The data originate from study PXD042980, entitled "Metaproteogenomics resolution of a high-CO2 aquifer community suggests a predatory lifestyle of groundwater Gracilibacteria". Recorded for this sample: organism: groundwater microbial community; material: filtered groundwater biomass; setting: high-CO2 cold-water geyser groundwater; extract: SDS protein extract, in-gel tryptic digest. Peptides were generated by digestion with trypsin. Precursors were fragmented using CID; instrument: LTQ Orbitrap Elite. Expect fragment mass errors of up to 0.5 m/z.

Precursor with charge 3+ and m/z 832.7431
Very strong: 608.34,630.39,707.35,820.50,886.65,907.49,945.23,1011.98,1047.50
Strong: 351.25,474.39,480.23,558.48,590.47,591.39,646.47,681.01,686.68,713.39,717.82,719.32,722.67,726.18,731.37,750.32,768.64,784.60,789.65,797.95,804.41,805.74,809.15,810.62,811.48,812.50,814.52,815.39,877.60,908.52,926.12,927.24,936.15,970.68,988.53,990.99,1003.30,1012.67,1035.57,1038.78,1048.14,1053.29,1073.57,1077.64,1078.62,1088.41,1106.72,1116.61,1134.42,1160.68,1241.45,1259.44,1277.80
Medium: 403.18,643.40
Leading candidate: TSDVAGDGTTTATVLAQSIVQEGM[+15.9949]K [firm]
Formula: C102H174N28O42S
Theoretical neutral mass: 2495.2061 Da
Share of listed intensity explained: 53%
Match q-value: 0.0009
Measured neutral mass: 2495.207 Da
Order not fixed by the main ion series: T1-V4, G6-D7, G8-T9, T10-A12, T13-L15, G23-K25
Fragment ions:
| m/z | ion |
|---|---|
| 707.35 | y6+ |
| 630.39 | b14-H2O++ |
| 907.49 | y8+ |
| 886.65 | b19-H2O++ |
| 1047.50 | y21++ |
| 608.34 | y5+ |
| 1011.98 | y20++ |
| 820.50 | y7+ |
| 945.23 | b20++ |
| 1106.72 | y10+ |
| 480.23 | y4+ |
| 1035.57 | y9+ |
| 926.12 | y18++ |
| 988.53 | b11-H2O+ |
| 1077.64 | b12+ |
| 1073.57 | b22++ |
| 731.37 | b16++ |
| 474.39 | b5+ |
| 908.52 | y8+ 13C |
| 804.41 | b9+ |
| 936.15 | b20-H2O++ |
| 351.25 | y3+ |
| 403.18 | b4+ |